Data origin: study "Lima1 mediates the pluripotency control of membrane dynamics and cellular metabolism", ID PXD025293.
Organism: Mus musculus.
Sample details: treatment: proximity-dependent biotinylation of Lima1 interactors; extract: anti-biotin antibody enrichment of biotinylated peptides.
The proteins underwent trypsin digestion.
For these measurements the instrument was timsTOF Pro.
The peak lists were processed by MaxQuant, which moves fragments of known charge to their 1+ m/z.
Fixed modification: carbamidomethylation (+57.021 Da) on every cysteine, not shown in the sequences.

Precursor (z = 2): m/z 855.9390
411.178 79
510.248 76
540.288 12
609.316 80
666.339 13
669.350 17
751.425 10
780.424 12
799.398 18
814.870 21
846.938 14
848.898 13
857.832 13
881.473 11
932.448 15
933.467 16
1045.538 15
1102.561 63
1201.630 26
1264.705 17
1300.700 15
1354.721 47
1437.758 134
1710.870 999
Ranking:
- ICHVVGITYQHIDR	99%
Elemental formula: C75H119N23O21S | Monoisotopic mass: 1709.8672 Da | Error: -2.2 ppm | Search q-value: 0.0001 | Source protein: Eukaryotic translation initiation factor 3 subunit K (Eif3k, Q9DBZ5) | Position in protein: 142-155 | Precursor neutral mass: 1709.863 Da | Order not shown by the fragments: T8-Q10, H11-R14
Annotated peaks:
* 411.178 = b3+
* 510.248 = b4+
* 540.288 = y4+
* 609.316 = b5+
* 666.339 = b6+
* 799.398 = y13++
* 846.938 = precursor-H2O++
* 932.448 = y7+
* 1045.538 = y8+
* 1102.561 = y9+
* 1201.630 = y10+
* 1300.700 = y11+
* 1437.758 = y12+
* 1710.870 = precursor+